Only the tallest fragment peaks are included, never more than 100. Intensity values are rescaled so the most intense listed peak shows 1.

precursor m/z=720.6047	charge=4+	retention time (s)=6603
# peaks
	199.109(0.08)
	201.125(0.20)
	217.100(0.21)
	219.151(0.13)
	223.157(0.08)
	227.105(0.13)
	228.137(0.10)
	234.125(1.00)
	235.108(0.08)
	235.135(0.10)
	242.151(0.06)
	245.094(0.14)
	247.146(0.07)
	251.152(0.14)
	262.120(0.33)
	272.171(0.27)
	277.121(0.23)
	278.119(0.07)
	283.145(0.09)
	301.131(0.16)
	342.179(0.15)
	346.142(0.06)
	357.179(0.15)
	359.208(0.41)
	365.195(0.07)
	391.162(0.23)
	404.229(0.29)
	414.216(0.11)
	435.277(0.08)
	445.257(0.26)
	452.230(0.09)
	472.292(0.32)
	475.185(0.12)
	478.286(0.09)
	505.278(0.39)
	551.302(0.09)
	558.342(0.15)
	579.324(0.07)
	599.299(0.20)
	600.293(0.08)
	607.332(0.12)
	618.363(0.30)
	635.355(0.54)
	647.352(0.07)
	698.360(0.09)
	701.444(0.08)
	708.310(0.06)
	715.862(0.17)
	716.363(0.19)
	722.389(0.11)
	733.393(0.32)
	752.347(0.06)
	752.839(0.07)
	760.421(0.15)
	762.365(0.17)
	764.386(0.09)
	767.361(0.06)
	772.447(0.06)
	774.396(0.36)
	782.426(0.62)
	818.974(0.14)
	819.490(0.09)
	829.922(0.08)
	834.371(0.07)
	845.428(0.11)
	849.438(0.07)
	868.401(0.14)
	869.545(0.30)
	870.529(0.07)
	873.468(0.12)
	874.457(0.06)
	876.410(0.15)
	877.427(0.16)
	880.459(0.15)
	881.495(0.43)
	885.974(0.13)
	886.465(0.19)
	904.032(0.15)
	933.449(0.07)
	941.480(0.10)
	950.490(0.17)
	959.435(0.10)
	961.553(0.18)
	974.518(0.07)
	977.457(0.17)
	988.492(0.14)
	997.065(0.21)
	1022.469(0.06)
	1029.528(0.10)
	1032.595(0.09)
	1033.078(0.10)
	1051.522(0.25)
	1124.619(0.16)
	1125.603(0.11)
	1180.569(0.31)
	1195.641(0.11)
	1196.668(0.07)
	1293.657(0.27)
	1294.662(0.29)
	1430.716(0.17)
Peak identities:
359.208  y3 +PSR
472.292  y4 +L
635.355  y5 +Y
782.426  y6 +F
881.495  y7 +V
1124.619  y10 +SGV
301.131  b2 +YH
414.216  b3 +L
599.299  b5 +NA
762.365  b6 +Y
876.410  b7 +N
977.457  b8 +T
342.179  y3-NH3
228.137  y4-NH3 2+
829.922  y15-H2O 2+
959.435  b8-H2O
752.347  b13-H2O 2+
752.839  b13-NH3 2+
834.371  b14-NH3 2+
365.195  int HLN
708.310  int PEFGNY
Top candidate: YHLNAYNTPEFGNYASGVVFYLPSR
Probability: 0.99
Lower-ranked matches: none
Modifications: none
Molecular formula: C135H187N33O38
Monoisotopic mass: 2878.3715 Da
Precursor error: +6.3 ppm
Share of listed intensity explained: 25%
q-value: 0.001
Precursor neutral mass: 2878.390 Da
Order not fixed by the main ion series: Y1-H2, N4-A5, P9-A15, S16-V18, P23-R25
Likely co-fragmented peptide: NFELNIHLEGNFDLTGATR, charge 3, m/z 721.03; its peaks: b2 262.120, b3 391.162, y4 404.229, y5 505.278, y6 618.363, y7 733.393, y8 880.459, y10 1051.522, y11 1180.569, y12 1293.657, y13 1430.716

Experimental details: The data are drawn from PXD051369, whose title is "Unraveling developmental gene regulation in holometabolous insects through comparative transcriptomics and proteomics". Species of origin: Bombyx mori. Sample conditions: material: whole animal; time: egg, freshly laid (white); stage: egg. The peptides result from digestion with trypsin. Instrument used: Orbitrap Exploris 480. Fragmentation used: HCD.